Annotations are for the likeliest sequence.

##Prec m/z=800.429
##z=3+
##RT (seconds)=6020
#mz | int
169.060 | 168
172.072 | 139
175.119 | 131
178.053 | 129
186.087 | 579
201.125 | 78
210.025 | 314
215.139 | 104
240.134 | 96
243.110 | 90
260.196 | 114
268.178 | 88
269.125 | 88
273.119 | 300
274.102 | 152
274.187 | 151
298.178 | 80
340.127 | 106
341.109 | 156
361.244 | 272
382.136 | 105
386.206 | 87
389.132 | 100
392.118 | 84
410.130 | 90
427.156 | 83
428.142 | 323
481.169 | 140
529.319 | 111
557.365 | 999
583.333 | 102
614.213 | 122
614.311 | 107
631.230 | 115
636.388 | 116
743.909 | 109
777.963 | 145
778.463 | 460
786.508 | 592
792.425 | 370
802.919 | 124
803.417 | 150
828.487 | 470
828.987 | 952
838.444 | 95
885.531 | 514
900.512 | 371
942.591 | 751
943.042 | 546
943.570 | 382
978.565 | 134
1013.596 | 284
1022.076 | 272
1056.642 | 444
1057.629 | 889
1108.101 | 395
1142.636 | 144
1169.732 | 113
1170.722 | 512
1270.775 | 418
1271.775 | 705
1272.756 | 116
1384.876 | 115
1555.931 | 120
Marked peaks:
y2 +IK	260.196
y3 +T	361.244
y5 +PV	557.365
y7 +TK	786.508
y9 +GV	942.591
y10 +N	1056.642
y11 +L	1169.732
y12 +T	1270.775
y15²⁺ +GNL	777.963
y16²⁺ +T	828.487
b2 +AN	186.087
b3 +G	243.110
b7	631.230
b2-NH3	169.060
b4-H2O	340.127
b4-NH3	341.109
b5-H2O	427.156
b5-NH3	428.142
int. TGN	273.119
int. DSA	274.102
int. PVT	298.178
int. ITGN	386.206
int. DSAD	389.132
Sequences that fit:
1. ANGDSADITGNLTLNGVTKPVTIK (very strong)
Modifications: none; Molecular formula: C102H175N29O37; Calculated monoisotopic mass: 2398.2704 Da; Matched intensity: 40%; From protein: UPF0312 protein PA0423 (PA0423, Q9I690); Precursor neutral mass: 2398.265 Da; Stretches of unproven order: A1-N2, D4-D7, G10-L12, G16-V17, T18-K19, P20-V21, I23-K24

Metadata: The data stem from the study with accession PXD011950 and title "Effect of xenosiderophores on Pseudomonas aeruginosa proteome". The sample was sourced from Pseudomonas aeruginosa PAO1. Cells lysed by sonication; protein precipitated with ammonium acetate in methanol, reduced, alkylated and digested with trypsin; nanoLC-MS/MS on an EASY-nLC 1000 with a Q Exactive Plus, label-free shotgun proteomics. Conditions of this sample: strain: PAO1; material: cell lysate; medium: iron-starvation medium. Peptides were generated by digestion with trypsin.